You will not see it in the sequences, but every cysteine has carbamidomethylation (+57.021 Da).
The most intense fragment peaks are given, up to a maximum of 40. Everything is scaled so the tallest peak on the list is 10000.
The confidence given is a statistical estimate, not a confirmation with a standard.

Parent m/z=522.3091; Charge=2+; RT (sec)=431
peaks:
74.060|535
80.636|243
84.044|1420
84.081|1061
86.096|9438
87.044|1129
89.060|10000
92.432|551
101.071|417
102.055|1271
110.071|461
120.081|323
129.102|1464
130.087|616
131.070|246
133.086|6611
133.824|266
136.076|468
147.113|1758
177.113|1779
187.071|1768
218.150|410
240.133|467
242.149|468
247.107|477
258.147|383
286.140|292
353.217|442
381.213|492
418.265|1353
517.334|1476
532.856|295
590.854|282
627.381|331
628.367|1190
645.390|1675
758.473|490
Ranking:
* EGVIQVSLAK: almost certain, 99%
Modifications: none; Elemental formula: C46H82N12O15; Bond coverage: 7 of 9; Order not shown by the fragments: E1-G2, S7-L8
Labelled peaks: {"147.113": "y1", "218.150": "y2", "418.265": "y4", "517.334": "y5", "645.390": "y6", "758.473": "y7", "187.071": "b2", "286.140": "b3", "129.102": "y1-H2O", "130.087": "y1-NH3", "627.381": "y6-H2O", "628.367": "y6-NH3", "381.213": "b4-H2O", "102.055": "a1", "258.147": "a3", "242.149": "internal-IQ", "84.044": "immonium E-H2O", "84.081": "immonium K-NH3", "86.096": "immonium L/I", "101.071": "immonium Q"}

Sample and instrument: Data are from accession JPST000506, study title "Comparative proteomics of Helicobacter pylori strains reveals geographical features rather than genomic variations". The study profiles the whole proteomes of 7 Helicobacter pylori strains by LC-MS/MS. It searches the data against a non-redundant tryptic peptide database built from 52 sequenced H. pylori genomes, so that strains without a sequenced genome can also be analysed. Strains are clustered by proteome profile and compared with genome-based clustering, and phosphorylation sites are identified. Sample conditions: organism: Helicobacter pylori. The peptides result from digestion with trypsin.